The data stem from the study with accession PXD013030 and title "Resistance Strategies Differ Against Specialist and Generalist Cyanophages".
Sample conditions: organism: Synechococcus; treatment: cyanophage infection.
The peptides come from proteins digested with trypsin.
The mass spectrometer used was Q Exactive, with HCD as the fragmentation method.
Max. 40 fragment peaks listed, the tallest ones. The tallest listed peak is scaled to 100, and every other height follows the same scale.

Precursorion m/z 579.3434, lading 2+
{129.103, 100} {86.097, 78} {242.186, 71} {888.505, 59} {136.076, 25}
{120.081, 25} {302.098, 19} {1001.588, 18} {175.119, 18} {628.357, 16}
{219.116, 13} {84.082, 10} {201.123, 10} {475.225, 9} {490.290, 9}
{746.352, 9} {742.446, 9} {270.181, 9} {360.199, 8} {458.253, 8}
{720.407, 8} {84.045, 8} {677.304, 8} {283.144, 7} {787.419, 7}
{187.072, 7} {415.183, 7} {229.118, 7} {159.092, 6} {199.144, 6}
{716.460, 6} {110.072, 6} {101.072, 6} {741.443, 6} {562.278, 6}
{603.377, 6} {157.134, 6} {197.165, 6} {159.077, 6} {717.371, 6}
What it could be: {"(+57.02)-VLGDLLTELK": 0.80, "other": 0.20}
Peaks accounted for: 490.29: y4, 603.38: y5, 716.46: y6, 888.51: y8, 1001.59: y9, 270.18: b2, 129.10: a1, 242.19: a2, 201.12: int(DL-CO), 229.12: int(DL), 84.05: Imm-E-H2O, 84.08: Imm-K-NH3, 86.10: Imm-L/I